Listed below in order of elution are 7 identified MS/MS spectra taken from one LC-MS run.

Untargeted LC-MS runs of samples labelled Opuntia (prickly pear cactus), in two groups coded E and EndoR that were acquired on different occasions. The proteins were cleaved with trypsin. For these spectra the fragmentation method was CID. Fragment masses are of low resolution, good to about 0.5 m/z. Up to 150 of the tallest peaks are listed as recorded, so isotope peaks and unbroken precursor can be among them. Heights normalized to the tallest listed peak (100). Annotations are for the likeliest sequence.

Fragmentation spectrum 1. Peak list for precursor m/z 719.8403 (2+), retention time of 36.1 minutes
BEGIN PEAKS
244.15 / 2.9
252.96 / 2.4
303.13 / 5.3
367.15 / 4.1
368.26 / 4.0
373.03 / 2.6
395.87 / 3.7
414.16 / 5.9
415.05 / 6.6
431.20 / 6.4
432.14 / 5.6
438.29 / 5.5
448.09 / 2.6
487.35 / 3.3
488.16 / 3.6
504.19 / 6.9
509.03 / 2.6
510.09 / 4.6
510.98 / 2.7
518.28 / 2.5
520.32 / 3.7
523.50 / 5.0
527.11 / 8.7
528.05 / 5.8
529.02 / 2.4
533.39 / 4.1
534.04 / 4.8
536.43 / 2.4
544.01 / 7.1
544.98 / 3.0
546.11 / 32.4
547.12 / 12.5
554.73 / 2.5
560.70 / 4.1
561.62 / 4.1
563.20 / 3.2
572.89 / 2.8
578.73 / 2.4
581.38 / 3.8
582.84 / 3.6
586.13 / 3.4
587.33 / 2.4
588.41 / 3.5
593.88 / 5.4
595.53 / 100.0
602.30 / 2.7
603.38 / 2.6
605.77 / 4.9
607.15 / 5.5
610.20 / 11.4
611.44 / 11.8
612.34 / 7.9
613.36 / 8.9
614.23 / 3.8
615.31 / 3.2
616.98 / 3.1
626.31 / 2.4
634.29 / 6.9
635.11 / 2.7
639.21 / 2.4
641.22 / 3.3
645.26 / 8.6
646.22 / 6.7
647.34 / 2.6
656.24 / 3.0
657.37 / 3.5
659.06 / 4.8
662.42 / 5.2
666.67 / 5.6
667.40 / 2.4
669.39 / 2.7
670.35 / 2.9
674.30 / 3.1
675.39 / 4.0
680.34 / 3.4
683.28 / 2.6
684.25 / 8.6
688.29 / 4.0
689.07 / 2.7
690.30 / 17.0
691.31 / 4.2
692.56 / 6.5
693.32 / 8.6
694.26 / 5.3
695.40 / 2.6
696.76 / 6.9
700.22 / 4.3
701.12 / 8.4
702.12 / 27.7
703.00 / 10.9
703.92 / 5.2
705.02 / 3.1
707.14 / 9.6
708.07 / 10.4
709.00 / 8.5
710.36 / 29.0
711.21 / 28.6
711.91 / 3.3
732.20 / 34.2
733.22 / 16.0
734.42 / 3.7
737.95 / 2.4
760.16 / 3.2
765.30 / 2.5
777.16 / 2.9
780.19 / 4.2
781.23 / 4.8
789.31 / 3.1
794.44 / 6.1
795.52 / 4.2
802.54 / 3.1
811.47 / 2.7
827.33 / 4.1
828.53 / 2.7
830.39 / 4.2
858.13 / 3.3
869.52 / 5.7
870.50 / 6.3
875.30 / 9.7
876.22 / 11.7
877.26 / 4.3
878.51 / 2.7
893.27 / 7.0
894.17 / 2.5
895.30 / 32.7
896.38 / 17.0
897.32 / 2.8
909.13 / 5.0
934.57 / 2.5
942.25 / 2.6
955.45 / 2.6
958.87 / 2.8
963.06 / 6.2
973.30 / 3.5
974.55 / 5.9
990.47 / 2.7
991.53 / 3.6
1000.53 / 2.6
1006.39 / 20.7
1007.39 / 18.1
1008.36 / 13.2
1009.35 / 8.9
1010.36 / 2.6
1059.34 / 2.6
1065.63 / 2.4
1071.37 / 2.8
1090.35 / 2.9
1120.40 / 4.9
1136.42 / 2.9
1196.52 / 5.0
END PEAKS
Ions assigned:
546.11	y4
645.26	y5 +V
732.20	y6 +S
895.30	y7 +Y
707.14	b6
893.27	b8 +SV
527.11	b5-NH3
777.16	b7-NH3
875.30	b8-H2O
876.22	b8-NH3
1008.36	y8 or b9
547.12	y4 isotope
733.22	y6 isotope
894.17	b8 isotope
896.38	y7 isotope
Proposed peptides:
1) GNMQLYSVDQQR | 99%
Mods: none
Chemical formula: C59H95N19O21S
Theoretical neutral mass: 1437.6671 Da
Precursor mass error: -0.7 ppm
Cleavages seen: 4 of 11
Residues whose order the peaks leave open: G1-L5, D9-R12

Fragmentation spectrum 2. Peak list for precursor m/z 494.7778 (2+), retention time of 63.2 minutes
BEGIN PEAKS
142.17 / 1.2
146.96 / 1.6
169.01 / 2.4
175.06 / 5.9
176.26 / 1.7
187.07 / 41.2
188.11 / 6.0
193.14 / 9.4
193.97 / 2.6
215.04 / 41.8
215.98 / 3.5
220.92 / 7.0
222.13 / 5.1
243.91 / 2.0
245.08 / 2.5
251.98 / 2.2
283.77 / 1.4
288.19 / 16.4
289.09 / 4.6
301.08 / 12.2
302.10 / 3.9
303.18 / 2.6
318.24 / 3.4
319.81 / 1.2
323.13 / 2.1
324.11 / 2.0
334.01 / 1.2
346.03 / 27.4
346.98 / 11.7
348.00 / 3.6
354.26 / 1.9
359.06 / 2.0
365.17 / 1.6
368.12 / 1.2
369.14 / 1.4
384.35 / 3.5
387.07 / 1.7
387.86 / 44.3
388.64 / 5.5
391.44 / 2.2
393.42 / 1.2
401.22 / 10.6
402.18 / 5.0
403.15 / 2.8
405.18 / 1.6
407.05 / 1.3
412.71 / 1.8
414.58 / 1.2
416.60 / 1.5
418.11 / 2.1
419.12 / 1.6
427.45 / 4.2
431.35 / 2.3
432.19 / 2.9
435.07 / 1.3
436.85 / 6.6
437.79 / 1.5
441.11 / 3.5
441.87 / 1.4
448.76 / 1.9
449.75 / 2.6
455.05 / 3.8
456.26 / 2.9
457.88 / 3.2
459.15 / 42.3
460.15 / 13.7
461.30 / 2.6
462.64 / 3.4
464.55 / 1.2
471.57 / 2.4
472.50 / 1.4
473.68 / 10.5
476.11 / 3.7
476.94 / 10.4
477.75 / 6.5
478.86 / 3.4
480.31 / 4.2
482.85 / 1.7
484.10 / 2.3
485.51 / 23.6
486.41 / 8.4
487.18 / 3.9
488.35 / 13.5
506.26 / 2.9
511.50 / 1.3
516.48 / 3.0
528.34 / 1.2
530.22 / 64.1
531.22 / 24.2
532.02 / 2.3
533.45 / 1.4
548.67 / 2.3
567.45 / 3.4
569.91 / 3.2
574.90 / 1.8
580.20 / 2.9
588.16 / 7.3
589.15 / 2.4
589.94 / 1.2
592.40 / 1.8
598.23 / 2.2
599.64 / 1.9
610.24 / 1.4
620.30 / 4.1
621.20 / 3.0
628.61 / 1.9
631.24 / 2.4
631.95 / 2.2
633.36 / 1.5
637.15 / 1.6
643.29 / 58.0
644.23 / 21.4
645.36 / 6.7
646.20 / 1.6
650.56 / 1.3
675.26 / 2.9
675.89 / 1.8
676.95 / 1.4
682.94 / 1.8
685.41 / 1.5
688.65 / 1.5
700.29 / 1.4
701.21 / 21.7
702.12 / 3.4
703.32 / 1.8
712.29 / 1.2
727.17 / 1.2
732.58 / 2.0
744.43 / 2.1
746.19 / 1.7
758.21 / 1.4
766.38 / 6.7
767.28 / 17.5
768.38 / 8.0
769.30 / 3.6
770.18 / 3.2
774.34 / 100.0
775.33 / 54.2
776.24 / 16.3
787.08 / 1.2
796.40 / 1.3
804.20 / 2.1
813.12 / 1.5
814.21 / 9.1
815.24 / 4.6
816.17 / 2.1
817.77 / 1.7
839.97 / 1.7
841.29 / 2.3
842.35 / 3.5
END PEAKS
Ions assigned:
175.06	y1 +R
288.19	y2 +L
401.22	y3 +L
530.22	y4 +E
643.29	y5 +I
774.34	y6 +M
387.86	y6²⁺
215.04	b2 +DV
346.03	b3 +M
459.15	b4 +I
588.16	b5 +E
701.21	b6 +L
814.21	b7 +L
441.11	b4-H2O
187.07	a2
485.51	precursor-H2O²⁺
460.15	b4 isotope
531.22	y4 isotope
589.15	b5 isotope
644.23	y5 isotope
702.12	b6 isotope
775.33	y6 isotope
815.24	b7 isotope
Proposed peptides:
1) DVMIELLR | 99%
Mods: none
Chemical formula: C43H77N11O13S
Theoretical neutral mass: 987.5423 Da
Precursor mass error: -1.3 ppm
Cleavages seen: 6 of 7
Residues whose order the peaks leave open: D1-V2

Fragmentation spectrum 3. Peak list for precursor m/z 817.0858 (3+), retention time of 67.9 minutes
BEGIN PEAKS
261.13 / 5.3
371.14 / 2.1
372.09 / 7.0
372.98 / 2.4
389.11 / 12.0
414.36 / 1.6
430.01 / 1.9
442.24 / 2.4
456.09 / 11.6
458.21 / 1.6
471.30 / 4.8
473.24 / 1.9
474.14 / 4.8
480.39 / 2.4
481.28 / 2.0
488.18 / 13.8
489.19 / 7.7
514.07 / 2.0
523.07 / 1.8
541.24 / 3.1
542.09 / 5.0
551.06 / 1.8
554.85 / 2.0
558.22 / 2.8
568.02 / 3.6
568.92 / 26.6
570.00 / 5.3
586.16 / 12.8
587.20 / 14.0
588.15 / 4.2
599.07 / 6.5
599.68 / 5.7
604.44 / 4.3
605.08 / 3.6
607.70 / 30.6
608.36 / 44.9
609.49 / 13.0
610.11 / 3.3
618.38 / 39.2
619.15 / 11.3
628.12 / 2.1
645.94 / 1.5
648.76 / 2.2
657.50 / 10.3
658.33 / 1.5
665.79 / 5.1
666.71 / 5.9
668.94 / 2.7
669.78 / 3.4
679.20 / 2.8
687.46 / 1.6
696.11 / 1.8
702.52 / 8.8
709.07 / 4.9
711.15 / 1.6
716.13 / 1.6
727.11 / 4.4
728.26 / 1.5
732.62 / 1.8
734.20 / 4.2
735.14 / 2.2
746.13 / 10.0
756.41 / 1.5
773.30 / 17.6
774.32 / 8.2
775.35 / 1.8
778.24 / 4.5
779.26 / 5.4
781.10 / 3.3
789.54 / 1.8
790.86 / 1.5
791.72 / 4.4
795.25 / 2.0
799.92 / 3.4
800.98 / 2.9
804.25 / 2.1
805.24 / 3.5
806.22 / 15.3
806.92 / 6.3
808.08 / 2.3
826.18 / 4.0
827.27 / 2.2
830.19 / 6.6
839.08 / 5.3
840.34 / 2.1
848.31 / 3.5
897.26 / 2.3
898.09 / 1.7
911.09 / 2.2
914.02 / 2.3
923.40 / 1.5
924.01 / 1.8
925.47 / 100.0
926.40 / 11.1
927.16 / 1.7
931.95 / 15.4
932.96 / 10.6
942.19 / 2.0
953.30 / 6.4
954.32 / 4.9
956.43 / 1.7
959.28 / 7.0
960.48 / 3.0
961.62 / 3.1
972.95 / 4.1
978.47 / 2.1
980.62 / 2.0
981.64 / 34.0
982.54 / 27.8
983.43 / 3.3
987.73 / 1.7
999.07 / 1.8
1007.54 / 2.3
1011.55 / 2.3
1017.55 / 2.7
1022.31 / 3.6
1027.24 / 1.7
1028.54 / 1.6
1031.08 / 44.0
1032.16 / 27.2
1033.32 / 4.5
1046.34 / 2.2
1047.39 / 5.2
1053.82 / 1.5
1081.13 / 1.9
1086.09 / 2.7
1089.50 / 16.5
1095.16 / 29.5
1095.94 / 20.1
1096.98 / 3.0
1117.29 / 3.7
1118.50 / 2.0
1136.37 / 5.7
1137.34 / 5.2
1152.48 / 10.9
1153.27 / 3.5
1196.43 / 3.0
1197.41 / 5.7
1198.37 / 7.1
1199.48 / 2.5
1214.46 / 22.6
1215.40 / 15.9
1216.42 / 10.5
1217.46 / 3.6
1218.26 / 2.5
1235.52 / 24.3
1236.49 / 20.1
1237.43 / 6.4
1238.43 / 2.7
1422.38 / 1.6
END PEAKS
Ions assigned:
261.13	y2 +NK
389.11	y3 +Q
488.18	y4 +V
587.20	y5 +V
773.30	y6 +W
1046.34	y8 +SW
1214.46	y10 +PA
607.70	y10²⁺
657.50	y11²⁺ +V
586.16	b6
1136.37	b10
568.92	b10²⁺
1235.52	b11 +V
618.38	b11²⁺
666.71	b12²⁺ +P
746.13	b14²⁺ +AS
931.95	b16²⁺ +WW
981.64	b17²⁺ +V
1031.08	b18²⁺ +V
1095.16	b19²⁺ +Q
1152.48	b20²⁺ +N
372.09	y3-NH3
702.52	b13²⁺ or y17³⁺
372.98	y3-NH3 isotope
588.15	y5 isotope
774.32	y6 isotope
1137.34	b10 isotope
1215.40	y10 isotope
1236.49	b11 isotope
Proposed peptides:
1) SSGLLKEEYEVPASWWVVQNK | 99%
Mods: none
Chemical formula: C113H169N27O34
Theoretical neutral mass: 2448.2325 Da
Precursor mass error: +1.2 ppm
Cleavages seen: 12 of 20
Residues whose order the peaks leave open: S1-K6, E7-E10

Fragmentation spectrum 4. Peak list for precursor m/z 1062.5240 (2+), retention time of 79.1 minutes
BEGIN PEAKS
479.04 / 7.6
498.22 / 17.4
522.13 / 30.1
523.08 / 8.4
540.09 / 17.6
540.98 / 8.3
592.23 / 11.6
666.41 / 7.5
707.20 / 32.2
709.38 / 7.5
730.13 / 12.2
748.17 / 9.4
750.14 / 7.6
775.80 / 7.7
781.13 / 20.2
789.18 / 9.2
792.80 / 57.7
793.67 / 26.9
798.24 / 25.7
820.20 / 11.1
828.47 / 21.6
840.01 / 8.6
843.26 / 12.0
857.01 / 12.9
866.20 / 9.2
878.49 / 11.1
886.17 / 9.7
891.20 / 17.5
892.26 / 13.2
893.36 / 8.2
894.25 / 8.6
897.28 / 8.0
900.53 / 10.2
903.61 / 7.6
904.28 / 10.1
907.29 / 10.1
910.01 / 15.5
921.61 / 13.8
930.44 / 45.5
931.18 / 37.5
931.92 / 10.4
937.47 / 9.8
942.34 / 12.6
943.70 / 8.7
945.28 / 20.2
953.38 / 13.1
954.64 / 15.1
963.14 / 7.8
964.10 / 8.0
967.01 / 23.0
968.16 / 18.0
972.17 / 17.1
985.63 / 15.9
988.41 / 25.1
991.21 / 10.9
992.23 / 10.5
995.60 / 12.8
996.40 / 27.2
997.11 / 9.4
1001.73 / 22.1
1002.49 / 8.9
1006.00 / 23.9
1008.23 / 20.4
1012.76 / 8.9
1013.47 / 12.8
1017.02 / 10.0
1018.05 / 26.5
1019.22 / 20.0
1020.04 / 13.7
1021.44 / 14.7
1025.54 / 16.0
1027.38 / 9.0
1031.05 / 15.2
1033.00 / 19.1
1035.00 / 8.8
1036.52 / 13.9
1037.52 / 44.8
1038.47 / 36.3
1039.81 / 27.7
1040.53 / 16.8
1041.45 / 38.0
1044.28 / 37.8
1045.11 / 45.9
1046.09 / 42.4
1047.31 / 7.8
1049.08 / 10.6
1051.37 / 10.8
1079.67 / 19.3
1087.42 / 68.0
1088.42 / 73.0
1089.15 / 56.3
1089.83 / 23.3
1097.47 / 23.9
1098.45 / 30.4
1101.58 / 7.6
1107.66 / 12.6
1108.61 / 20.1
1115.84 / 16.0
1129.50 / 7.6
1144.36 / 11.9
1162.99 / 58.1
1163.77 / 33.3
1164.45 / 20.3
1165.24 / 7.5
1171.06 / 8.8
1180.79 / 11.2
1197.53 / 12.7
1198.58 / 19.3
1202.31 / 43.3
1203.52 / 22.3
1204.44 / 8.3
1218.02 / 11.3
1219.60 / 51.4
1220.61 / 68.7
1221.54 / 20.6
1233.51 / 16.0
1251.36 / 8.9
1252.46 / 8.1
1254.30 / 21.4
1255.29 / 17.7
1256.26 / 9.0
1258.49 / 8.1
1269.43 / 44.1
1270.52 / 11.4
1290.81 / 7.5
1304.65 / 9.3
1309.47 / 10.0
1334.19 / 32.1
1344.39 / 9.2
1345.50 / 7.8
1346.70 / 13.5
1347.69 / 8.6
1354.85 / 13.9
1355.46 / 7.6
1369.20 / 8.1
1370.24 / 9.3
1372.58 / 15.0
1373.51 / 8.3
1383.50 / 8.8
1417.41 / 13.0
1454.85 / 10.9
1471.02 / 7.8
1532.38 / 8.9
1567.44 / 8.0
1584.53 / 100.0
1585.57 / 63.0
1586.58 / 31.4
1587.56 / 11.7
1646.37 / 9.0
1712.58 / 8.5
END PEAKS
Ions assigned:
479.04	y5
592.23	y6 +L
707.20	y7 +D
820.20	y8 +L
891.20	y9 +A
1087.42	y11 +PV
1202.31	y12 +D
1372.58	y14 +GL
1584.53	y16 +PD
792.80	y16²⁺
828.47	y17²⁺ +A
1712.58	y18 +G
857.01	y18²⁺
930.44	y19²⁺ +F
540.09	b5
1037.52	b10
1233.51	b12 +PV
1355.46	y14-NH3
522.13	b5-H2O
904.28	b9-H2O
781.13	a8
894.25	a9
523.08	b5-H2O isotope
540.98	b5 isotope
1038.47	b10 isotope
1373.51	y14 isotope
1585.57	y16 isotope
Proposed peptides:
1) TYFGAPDGLDPVALDLGSMGK | 99%
Mods: none
Chemical formula: C95H146N22O31S
Theoretical neutral mass: 2123.0245 Da
Precursor mass error: +4.2 ppm
Cleavages seen: 12 of 20
Residues whose order the peaks leave open: T1-Y2, P6-D7, G8-L9, P11-V12, G17-K21

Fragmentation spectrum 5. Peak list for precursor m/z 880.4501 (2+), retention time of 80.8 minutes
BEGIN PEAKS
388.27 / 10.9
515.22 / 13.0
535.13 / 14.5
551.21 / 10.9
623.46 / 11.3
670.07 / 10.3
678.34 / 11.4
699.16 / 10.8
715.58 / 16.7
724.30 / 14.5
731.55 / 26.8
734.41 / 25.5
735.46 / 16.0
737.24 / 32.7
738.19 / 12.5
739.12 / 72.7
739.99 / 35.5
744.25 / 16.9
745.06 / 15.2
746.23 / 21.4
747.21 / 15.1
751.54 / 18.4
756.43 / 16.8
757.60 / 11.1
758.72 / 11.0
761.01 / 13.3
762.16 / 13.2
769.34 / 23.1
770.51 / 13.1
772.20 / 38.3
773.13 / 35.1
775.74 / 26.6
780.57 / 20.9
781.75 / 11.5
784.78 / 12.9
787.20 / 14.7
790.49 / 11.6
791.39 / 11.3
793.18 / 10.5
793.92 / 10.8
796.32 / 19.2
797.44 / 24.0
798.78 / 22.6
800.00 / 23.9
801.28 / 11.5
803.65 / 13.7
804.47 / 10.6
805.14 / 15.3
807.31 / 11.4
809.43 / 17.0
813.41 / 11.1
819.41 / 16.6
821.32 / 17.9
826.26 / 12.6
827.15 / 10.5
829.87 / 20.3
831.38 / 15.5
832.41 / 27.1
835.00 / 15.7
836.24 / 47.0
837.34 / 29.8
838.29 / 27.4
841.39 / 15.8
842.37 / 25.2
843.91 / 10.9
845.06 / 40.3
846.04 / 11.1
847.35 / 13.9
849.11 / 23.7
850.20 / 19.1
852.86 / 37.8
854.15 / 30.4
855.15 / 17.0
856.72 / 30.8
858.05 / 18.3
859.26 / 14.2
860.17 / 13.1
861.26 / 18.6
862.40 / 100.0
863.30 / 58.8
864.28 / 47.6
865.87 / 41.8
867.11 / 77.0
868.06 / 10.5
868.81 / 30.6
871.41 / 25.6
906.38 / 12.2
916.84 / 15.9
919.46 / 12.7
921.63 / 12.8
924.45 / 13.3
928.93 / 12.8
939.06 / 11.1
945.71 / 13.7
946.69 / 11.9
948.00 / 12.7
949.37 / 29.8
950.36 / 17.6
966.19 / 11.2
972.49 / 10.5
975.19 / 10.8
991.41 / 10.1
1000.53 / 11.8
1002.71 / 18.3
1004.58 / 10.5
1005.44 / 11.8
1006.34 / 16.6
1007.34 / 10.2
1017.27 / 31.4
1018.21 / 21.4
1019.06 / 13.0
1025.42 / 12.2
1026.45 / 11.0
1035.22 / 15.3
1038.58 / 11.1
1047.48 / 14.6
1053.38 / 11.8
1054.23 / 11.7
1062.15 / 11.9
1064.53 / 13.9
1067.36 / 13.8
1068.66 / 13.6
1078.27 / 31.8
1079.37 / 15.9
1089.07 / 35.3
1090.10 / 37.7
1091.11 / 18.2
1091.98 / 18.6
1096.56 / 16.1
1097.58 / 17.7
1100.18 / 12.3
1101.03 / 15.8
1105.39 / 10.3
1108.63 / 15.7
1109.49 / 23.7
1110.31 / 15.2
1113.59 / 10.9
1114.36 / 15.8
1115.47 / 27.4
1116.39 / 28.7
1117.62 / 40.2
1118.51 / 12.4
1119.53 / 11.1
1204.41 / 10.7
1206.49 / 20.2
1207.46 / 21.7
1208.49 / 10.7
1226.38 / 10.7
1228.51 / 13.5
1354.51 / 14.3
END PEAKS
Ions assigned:
551.21	y5
737.24	y7 +DA
836.24	y8 +V
949.37	y9 +I
1078.27	y10 +E
1206.49	y11 +Q
924.45	b8
793.18	b7-H2O
1354.51	b12-H2O
871.41	precursor-H2O²⁺
738.19	y7 isotope
837.34	y8 isotope
950.36	y9 isotope
1079.37	y10 isotope
Proposed peptides:
1) FTSAFQEIVDAYGIAK | 90%
Mods: none
Chemical formula: C82H122N18O25
Theoretical neutral mass: 1758.8829 Da
Precursor mass error: +1.6 ppm
Cleavages seen: 6 of 15
Residues whose order the peaks leave open: F1-F5, D10-A11, Y12-K16

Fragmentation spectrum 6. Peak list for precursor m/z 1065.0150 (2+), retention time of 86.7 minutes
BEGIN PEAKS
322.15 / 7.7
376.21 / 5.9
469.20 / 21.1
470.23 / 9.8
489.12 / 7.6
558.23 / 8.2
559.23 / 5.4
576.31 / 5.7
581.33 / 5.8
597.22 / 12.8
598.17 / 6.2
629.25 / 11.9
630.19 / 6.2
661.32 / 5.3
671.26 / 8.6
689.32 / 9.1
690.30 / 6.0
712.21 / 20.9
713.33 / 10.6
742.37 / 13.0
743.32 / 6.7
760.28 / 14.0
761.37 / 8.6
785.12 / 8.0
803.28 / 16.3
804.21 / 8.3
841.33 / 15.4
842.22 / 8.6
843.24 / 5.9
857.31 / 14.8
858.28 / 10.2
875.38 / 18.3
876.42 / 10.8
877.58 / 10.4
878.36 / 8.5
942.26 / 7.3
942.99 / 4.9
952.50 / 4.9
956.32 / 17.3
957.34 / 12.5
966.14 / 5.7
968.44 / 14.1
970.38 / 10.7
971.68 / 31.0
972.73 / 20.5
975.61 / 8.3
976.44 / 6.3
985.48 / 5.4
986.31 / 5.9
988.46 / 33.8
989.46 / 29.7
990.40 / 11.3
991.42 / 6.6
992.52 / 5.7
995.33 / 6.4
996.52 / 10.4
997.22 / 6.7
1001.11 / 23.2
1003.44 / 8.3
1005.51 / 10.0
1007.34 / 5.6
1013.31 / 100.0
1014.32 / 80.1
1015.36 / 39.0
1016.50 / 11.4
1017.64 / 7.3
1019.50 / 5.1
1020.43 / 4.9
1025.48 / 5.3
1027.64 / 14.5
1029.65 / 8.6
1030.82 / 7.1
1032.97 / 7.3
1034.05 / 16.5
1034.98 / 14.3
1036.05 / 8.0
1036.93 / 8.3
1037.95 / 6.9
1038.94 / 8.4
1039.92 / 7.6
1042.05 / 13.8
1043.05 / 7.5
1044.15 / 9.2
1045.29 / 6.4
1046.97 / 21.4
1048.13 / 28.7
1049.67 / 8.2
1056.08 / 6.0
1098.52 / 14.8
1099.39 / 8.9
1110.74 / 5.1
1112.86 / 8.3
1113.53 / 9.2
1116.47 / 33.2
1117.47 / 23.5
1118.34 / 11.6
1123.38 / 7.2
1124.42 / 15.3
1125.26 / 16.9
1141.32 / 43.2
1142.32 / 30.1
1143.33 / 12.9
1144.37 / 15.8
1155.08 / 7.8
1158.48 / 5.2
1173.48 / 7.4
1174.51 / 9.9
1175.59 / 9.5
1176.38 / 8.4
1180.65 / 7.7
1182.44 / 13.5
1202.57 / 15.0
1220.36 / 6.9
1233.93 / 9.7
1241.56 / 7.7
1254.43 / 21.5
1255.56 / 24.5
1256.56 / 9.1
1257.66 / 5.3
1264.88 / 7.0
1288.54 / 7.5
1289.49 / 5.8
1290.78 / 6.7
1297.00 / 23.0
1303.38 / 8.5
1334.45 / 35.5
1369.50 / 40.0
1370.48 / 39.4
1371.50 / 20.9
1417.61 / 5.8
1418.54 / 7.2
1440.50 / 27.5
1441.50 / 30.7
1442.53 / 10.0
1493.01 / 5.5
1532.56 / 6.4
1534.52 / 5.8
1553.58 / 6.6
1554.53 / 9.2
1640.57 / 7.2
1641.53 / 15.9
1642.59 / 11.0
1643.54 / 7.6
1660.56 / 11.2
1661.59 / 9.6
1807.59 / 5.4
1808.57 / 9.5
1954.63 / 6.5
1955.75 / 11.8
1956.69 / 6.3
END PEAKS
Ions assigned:
322.15	y2 +FR
469.20	y3 +F
597.22	y4 +Q
712.21	y5 +D
841.33	y6 +E
956.32	y7 +D
1013.31	y8 +G
1141.32	y9 +Q
1254.43	y10 +L
1369.50	y11 +D
1440.50	y12 +A
1553.58	y13 +L
1640.57	y14 +S
376.21	b3 +VFE
489.12	b4 +I
576.31	b5 +S
689.32	b6 +L
760.28	b7 +A
875.38	b8 +D
988.46	b9 +L
1116.47	b10 +Q
1173.48	b11 +G
1288.54	b12 +D
1417.61	b13 +E
1532.56	b14 +D
1660.56	b15 +Q
1807.59	b16 +F
995.33	y8-H2O
1123.38	y9-H2O
558.23	b5-H2O
671.26	b6-H2O
742.37	b7-H2O
857.31	b8-H2O
970.38	b9-H2O
1098.52	b10-H2O
661.32	a6
1056.08	precursor-H2O²⁺
598.17	y4 isotope
713.33	y5 isotope
761.37	b7 isotope
842.22	y6 isotope
858.28	b8-H2O isotope
876.42	b8 isotope
957.34	y7 isotope
1014.32	y8 isotope
1099.39	b10-H2O isotope
1117.47	b10 isotope
1142.32	y9 isotope
1289.49	b12 isotope
1370.48	y11 isotope
1441.50	y12 isotope
1661.59	b15 isotope
Proposed peptides:
1) VFEISLADLQGDEDQFFR | 99%
Mods: none
Chemical formula: C96H141N23O32
Theoretical neutral mass: 2128.0113 Da
Precursor mass error: +1.9 ppm
Cleavages seen: 14 of 17
Residues whose order the peaks leave open: V1-E3, F17-R18

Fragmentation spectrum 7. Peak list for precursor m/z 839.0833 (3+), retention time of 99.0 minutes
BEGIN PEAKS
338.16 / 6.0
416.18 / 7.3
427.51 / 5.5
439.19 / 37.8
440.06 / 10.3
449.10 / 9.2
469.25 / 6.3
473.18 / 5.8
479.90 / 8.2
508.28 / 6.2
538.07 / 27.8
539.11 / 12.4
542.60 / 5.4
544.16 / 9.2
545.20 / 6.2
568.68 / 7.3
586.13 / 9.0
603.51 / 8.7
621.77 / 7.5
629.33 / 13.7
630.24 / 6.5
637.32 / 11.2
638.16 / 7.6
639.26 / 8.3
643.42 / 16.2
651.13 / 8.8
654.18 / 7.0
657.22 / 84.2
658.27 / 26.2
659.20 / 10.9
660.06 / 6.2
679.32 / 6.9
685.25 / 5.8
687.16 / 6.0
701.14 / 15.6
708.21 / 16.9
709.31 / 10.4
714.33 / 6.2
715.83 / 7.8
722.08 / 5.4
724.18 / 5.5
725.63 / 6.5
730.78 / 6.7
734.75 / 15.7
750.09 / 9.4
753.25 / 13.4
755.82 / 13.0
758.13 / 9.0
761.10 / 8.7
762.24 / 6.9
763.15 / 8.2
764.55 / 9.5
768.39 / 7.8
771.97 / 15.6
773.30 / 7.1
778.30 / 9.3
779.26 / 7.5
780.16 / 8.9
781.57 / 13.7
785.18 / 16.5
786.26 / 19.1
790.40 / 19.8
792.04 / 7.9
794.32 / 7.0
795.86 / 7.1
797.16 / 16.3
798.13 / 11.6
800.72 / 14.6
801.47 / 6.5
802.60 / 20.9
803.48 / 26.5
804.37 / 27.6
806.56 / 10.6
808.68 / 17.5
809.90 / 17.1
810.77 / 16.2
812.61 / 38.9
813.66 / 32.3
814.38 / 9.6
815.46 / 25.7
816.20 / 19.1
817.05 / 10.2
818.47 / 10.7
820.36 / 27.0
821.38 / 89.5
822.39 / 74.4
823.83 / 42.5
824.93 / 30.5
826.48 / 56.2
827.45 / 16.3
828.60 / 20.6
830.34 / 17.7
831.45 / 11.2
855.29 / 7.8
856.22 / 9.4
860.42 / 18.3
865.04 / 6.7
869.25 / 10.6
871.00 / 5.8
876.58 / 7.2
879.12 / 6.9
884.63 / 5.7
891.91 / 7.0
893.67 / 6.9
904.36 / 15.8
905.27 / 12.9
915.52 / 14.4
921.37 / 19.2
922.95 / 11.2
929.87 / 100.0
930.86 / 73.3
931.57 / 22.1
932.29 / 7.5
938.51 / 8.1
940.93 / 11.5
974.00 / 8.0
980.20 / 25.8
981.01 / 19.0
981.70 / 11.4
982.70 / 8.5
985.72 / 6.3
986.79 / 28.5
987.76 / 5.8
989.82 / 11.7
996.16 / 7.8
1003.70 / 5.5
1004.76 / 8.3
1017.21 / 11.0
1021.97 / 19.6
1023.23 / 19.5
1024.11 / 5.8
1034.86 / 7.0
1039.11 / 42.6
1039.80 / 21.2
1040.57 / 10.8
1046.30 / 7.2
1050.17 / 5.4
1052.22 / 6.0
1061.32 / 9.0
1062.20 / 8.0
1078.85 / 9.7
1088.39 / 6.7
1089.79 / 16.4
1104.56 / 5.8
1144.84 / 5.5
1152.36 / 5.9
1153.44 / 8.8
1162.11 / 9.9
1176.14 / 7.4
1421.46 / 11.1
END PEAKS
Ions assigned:
338.16	y2 +YR
439.19	y3 +T
538.07	y4 +V
708.21	y6 +GL
855.29	y7 +F
679.32	y12²⁺
823.83	y15²⁺ +FAA
929.87	y17²⁺ +PD
1021.97	y19²⁺ +AI
473.18	b4
544.16	b5 +A
657.22	b6 +I
869.25	b8 +PD
904.36	b17²⁺
1039.11	b20²⁺ +GLV
639.26	b6-H2O
651.13	y5 or y11²⁺
440.06	y3 isotope
539.11	y4 isotope
658.27	b6 isotope
Proposed peptides:
1) LDMIAIPDFAAGAMENFGLVTYR | 99%
Mods: none
Chemical formula: C114H175N27O33S2
Theoretical neutral mass: 2514.2287 Da
Precursor mass error: -0.3 ppm
Cleavages seen: 10 of 22
Residues whose order the peaks leave open: L1-I4, P7-D8, F9-A11, G12-N16, G18-L19, Y22-R23